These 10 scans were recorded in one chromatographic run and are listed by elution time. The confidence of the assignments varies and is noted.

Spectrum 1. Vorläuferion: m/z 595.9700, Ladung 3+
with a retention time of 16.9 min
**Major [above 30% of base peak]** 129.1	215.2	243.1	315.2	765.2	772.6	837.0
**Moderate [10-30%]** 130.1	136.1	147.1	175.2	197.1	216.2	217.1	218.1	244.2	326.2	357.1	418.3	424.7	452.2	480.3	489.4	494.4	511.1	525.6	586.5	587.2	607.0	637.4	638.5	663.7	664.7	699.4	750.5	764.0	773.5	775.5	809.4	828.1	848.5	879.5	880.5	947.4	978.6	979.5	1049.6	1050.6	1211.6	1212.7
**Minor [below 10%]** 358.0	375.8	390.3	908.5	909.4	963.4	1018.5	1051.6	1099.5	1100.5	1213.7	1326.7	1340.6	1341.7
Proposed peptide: LENCNYAVELGKHPAK 0.90
Observed mass: 1784.888 Da
Ions assigned: a2 = 215.2, y14++ = 772.6, b2 = 243.1, y15++ = 837.0, y3 = 315.2, y1-H2O = 129.1, y8 = 879.5, y6 = 637.4, imm Y = 136.1, y2 = 218.1, y1 = 147.1, y9 = 978.6, y10 = 1049.6, y4 = 452.2, y9 isotope = 979.5, y10++ = 525.6, y7 = 750.5, y12++ = 663.7, b3 = 357.1, y11 = 1212.7, y10 isotope = 1050.6, y6 isotope = 638.5, y11++ = 607.0, y7++ = 375.8, y11 isotope = 1213.7, b9-H2O = 1018.5, y12 = 1326.7

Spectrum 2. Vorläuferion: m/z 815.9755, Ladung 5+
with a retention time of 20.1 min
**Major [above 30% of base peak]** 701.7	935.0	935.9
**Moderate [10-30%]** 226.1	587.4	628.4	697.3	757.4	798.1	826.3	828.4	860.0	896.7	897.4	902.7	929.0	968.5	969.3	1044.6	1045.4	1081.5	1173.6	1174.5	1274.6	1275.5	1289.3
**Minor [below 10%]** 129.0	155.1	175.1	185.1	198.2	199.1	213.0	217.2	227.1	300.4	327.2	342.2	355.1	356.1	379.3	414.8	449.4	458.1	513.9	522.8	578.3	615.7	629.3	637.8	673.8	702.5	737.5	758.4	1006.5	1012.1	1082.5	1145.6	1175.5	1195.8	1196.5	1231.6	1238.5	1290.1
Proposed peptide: TDRVGVEASEETPQTSSSSARPGTPSDHQSQEASQFER 0.90
Cleavages seen: 14 of 37 | Observed mass: 4074.841 Da
Ions assigned: y26+++ = 935.0, y24+++ = 860.0, y3++ = 226.1, b12 = 1274.6, b10 = 1044.6, b7 = 757.4, y9 = 1081.5, b11 = 1173.6, b9-H2O = 897.4, y25+++ or y16++ = 902.7, b8 = 828.4, b11 isotope = 1174.5, y24++ = 1289.3, b10 isotope = 1045.4, y27+++ = 968.5, b11++ = 587.4, b12 isotope = 1275.5, y23+++ = 826.3, b6 = 628.4, b2 = 217.2, y23++ = 1238.5, y11++ = 673.8, b12++ = 637.8, b3-H2O = 355.1, y9 isotope = 1082.5, y6 = 737.5, b7 isotope = 758.4, b10++ = 522.8, b2-H2O = 199.1, b8++ = 414.8, y1 = 175.1, a11 = 1145.6, b7++ = 379.3

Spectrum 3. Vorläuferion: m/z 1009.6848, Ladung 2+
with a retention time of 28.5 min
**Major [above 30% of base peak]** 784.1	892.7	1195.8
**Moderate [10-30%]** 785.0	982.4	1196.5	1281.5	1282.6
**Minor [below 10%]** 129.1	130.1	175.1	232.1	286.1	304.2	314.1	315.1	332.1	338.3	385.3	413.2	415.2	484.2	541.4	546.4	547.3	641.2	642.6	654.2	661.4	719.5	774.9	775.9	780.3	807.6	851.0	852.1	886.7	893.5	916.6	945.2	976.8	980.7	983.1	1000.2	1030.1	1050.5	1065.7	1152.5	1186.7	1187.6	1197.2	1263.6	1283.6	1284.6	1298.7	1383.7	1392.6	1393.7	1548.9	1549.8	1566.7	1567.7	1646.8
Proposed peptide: none found
Observed mass: 2017.355 Da

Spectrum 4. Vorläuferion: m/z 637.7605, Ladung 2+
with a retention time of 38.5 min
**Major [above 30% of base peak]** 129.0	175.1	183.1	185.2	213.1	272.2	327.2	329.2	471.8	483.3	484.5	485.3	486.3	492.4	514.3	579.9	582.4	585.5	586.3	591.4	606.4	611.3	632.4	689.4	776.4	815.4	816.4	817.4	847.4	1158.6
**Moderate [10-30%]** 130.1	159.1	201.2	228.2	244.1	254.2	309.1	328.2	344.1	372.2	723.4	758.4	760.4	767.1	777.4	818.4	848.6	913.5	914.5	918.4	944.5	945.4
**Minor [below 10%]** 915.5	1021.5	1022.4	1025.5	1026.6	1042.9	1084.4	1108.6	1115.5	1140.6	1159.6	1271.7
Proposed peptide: no reliable match
Observed mass: 1273.506 Da

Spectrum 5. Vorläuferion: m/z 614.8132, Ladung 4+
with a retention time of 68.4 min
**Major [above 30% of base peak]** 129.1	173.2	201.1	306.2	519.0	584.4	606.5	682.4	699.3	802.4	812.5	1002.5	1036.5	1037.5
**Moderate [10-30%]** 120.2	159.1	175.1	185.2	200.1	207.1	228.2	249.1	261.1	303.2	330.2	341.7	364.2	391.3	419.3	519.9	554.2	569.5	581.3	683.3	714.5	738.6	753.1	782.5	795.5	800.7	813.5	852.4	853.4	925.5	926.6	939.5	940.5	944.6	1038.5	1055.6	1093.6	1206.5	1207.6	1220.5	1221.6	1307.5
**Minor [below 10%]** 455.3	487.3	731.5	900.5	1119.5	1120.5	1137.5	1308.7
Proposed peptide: ISFELMREPCITPSGITYDRK 0.90
Observed mass: 2455.224 Da
Ions assigned: y9 = 1036.5, y9++ = 519.0, b2 = 201.1, y9 isotope = 1037.5, y5 = 682.4, a2 = 173.2, y1-H2O = 129.1, imm F = 120.2, y8 = 939.5, y2 = 303.2, y10++ = 569.5, y5 isotope = 683.3, y7 = 852.4, y4 = 581.3, y8 isotope = 940.5, b3-H2O = 330.2, y6 = 795.5, b10 = 1206.5, y5++ = 341.7, y7 isotope = 853.4, b10 isotope = 1207.6, y10 = 1137.5

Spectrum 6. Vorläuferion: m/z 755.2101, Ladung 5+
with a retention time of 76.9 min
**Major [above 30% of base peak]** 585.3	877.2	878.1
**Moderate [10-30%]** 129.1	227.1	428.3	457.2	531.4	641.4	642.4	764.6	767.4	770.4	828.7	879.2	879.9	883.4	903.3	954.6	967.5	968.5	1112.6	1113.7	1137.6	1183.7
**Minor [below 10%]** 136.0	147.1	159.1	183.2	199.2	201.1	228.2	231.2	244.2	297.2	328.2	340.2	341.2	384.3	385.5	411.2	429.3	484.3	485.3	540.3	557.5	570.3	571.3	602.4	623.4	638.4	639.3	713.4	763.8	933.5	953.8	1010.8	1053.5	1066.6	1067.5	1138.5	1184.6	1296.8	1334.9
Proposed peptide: unidentified
Observed mass: 3771.014 Da

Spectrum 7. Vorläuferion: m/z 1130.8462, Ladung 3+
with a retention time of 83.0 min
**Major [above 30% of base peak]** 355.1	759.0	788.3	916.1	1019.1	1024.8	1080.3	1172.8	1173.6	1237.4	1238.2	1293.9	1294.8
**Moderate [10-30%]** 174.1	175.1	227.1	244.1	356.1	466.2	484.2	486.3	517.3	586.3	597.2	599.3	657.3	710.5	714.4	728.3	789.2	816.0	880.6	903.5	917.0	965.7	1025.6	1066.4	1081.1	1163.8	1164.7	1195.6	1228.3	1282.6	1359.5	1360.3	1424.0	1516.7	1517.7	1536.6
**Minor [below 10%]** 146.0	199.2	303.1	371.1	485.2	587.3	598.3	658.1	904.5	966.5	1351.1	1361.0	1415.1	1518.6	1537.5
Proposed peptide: not identified
Observed mass: 3389.517 Da

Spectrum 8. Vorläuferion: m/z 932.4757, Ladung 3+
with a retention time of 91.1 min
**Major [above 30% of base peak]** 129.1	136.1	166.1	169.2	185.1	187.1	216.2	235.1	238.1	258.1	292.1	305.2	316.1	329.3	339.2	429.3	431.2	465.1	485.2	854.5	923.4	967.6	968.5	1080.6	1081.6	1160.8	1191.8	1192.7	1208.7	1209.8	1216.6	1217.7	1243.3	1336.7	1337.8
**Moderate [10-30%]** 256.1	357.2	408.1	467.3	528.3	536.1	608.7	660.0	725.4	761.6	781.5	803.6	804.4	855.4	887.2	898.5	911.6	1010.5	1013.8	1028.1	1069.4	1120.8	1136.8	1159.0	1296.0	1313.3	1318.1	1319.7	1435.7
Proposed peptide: no confident match
Observed mass: 2794.405 Da

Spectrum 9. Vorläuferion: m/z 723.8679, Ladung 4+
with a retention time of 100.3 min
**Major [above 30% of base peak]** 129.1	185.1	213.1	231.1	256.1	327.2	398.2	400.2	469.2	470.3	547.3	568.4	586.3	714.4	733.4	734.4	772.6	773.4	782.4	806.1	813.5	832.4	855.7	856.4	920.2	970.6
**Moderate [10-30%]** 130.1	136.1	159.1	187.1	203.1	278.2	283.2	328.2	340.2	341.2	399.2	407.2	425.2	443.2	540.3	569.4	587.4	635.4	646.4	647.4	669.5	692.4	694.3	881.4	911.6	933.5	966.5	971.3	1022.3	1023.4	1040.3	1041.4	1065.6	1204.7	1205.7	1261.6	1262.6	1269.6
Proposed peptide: [+42.0106]-AAAAAAVGPGAGGAGSAVPGGAGPCATVSVFPGAR 0.90
Observed mass: 2891.442 Da
Ions assigned: b6 = 469.2, b5 = 398.2, y7 = 733.4, y17++ = 772.6, b4 = 327.2, b3 = 256.1, b2 = 185.1, y5 = 547.3, y4 = 400.2, b7 = 568.4, y7 isotope = 734.4, b6 isotope = 470.3, y8 = 832.4, b5 isotope = 399.2, y9 = 933.5, y12 = 1204.7, y6 = 646.4, b7 isotope = 569.4, a7 = 540.3, y12 isotope = 1205.7, y24++ or b27-H2O++ = 1022.3, y13 = 1261.6, y13 isotope = 1262.6

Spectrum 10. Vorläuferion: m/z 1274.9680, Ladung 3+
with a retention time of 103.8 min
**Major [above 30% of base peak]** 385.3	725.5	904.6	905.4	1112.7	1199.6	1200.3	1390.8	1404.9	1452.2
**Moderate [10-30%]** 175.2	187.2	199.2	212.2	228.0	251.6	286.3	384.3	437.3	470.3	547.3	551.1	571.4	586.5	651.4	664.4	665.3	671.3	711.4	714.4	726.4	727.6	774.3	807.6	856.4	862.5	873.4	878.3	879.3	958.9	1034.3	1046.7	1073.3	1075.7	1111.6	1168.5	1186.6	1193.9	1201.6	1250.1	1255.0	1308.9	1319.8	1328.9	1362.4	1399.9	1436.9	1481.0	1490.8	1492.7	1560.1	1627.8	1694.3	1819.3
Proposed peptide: LLPNGDYLNVSPSDAVTTGTPPDFFSAALHPGGEPLR 0.90
Cleavages seen: 11 of 36 | Observed mass: 3821.882 Da
Ions assigned: y17++ = 904.6, y7 = 725.5, y35+++ = 1199.6, y3 = 385.3, y8 = 862.5, b11-H2O = 1168.5, a2 = 199.2, y1 = 175.2, y10 = 1046.7, y7 isotope = 726.4, y21-H2O++ = 1075.7, y20++ = 1034.3, a16 = 1627.8, y15++ = 807.6, b11 = 1186.6, y5++ = 286.3, y5 = 571.4

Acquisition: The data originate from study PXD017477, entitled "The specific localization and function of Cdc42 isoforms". Organism of origin: Homo sapiens. The sample: strain: HEK; material: cell lysate; extract: GFP-Trap immunoprecipitation, on-bead trypsin/LysC digest; time: 2 days after transfection. The digestion used trypsin. Fragmentation: HCD; instrument: Orbitrap Fusion. The fragment scans are low resolution (about ±0.5 m/z).